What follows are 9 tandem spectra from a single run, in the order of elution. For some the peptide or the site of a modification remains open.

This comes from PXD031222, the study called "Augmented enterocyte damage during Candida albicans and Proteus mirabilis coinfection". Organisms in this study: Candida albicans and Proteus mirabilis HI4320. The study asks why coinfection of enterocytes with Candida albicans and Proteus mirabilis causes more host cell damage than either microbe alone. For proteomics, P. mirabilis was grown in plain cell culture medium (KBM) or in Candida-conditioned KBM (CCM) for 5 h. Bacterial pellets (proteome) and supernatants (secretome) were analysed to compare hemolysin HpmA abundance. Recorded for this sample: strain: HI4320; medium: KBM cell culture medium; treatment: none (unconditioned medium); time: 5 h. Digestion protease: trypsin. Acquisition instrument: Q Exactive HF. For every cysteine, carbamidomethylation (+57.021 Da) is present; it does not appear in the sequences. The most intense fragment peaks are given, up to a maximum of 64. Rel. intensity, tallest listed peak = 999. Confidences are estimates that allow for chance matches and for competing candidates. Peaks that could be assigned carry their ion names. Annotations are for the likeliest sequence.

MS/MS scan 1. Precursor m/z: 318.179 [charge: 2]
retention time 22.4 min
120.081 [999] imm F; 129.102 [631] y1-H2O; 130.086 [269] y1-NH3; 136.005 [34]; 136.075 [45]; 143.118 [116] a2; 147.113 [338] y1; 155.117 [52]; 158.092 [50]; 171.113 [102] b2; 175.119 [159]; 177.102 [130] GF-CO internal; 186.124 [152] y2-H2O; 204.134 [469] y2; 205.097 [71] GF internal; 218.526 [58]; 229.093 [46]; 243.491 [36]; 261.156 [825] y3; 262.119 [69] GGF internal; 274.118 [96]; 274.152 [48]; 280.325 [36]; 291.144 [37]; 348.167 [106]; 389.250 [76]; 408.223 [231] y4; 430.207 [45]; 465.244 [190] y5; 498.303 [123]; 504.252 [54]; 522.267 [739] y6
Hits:
  LGGFGGK (prob. 99%)

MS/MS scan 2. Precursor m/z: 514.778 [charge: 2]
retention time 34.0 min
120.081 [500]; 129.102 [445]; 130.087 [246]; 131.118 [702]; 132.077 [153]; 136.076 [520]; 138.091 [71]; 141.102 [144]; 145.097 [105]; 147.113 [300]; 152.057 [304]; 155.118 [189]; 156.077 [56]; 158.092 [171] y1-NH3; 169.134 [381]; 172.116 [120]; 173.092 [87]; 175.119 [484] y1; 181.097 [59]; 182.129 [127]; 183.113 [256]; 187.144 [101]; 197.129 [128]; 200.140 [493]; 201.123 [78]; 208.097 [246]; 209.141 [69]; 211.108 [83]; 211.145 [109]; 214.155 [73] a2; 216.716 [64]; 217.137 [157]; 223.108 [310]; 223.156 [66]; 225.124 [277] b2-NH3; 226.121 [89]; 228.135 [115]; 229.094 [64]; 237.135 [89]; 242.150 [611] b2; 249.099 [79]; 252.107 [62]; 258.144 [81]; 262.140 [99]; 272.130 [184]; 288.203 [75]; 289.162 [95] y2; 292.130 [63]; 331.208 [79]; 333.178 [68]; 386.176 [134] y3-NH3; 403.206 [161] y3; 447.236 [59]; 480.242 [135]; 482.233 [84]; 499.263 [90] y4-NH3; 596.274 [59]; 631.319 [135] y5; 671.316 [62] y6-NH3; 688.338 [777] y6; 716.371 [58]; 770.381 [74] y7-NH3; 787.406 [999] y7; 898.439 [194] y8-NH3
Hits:
  LQVGDLNNR (prob. 99%)

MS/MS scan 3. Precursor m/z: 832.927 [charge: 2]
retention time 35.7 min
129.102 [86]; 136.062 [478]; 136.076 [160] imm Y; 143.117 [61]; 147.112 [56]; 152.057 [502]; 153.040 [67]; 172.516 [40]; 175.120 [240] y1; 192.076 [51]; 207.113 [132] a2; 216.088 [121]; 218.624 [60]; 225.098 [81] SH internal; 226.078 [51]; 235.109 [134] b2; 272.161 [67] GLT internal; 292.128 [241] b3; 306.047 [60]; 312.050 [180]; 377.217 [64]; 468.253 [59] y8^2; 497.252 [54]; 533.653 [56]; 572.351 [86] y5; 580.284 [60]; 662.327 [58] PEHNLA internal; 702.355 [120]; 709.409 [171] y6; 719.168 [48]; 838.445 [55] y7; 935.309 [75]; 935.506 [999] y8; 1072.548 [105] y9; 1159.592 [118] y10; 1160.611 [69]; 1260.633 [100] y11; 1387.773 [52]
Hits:
  YAGLTSHPEHNLAVR (prob. 99%)

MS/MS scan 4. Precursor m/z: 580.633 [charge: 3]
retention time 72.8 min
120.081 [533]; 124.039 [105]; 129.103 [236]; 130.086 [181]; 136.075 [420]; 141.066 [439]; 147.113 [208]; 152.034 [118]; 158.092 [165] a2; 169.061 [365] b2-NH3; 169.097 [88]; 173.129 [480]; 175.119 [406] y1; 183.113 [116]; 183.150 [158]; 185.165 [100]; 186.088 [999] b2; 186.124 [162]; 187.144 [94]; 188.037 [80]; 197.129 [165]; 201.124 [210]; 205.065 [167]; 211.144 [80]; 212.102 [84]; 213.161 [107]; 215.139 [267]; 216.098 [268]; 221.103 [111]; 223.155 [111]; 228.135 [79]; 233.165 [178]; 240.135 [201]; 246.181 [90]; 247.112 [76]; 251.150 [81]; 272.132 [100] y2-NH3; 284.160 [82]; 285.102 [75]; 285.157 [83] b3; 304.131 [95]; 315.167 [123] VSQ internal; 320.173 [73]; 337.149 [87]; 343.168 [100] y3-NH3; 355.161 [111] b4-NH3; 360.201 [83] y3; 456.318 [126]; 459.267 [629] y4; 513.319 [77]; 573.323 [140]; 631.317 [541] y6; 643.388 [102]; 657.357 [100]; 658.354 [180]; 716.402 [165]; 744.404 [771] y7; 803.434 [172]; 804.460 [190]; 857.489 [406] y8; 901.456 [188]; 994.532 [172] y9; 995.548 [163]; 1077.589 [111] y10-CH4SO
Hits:
  ANVSQVM[+15.9949]HIIGDVANR (prob. 99%)

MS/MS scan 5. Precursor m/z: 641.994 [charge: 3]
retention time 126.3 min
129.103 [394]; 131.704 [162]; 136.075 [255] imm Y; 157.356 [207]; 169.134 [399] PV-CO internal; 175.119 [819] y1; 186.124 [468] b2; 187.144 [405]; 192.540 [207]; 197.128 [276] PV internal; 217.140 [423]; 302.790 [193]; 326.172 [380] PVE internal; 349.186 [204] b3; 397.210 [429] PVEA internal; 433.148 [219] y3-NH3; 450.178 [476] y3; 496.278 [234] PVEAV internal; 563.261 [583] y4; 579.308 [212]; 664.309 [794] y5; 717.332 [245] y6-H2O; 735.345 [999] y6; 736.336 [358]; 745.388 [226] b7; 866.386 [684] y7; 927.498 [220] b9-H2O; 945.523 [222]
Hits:
  GKYPVEAVTIMATICDR (prob. 99%)

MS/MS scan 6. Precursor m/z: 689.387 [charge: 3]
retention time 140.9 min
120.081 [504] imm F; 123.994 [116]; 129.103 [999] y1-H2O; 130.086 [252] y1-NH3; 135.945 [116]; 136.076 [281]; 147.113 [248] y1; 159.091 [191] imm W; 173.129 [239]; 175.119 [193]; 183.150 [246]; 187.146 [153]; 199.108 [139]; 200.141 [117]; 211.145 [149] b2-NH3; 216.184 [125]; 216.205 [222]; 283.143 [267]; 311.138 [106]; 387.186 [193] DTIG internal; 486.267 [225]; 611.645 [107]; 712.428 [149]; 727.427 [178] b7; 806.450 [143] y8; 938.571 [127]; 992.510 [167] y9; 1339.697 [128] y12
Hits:
  KVDTIGIPIHWGFEGVAVK (prob. 60%)

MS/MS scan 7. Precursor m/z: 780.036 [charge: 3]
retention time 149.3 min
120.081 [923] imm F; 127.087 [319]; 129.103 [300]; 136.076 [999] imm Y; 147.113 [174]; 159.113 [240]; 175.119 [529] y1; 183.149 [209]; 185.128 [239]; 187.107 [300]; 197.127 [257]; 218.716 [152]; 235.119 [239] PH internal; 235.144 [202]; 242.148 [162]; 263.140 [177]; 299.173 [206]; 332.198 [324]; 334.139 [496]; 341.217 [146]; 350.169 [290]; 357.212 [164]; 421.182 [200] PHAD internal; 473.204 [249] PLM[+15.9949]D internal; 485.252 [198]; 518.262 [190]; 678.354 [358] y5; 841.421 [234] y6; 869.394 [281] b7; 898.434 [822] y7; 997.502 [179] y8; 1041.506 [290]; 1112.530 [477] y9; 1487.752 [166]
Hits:
  VWPHADYPLM[+15.9949]DVGYFELNR (prob. 90%)

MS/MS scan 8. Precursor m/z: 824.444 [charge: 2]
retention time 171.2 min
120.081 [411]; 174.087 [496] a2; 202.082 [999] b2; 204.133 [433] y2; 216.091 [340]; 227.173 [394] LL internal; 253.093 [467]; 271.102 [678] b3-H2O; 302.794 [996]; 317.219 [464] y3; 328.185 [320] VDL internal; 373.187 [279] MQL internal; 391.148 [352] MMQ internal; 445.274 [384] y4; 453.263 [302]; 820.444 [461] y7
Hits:
  NSSVDLVLLMMQLGK (prob. 90%)

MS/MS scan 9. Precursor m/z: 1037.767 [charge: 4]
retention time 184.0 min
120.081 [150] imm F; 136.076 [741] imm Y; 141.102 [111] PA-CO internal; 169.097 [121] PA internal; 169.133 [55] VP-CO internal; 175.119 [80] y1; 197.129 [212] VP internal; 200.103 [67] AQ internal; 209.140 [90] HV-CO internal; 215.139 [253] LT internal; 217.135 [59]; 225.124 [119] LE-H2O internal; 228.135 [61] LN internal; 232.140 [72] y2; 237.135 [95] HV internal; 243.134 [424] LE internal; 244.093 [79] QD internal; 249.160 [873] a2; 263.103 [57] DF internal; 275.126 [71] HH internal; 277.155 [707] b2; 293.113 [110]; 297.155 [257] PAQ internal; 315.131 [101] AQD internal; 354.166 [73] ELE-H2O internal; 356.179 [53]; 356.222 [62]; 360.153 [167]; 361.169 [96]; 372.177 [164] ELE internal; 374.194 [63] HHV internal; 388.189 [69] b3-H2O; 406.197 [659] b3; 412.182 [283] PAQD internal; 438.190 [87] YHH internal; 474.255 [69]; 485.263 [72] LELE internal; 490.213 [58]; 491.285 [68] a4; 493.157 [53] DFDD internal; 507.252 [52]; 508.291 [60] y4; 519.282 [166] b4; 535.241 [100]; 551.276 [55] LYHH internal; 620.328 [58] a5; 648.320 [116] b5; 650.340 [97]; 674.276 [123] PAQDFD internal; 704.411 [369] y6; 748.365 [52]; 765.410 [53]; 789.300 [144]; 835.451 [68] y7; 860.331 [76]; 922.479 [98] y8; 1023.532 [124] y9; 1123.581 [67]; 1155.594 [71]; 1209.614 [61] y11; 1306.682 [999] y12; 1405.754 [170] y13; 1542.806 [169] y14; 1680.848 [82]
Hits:
  YLELEPAQDFDDALNMLTILYHHVPSVTSMPVYLGR (prob. 90%)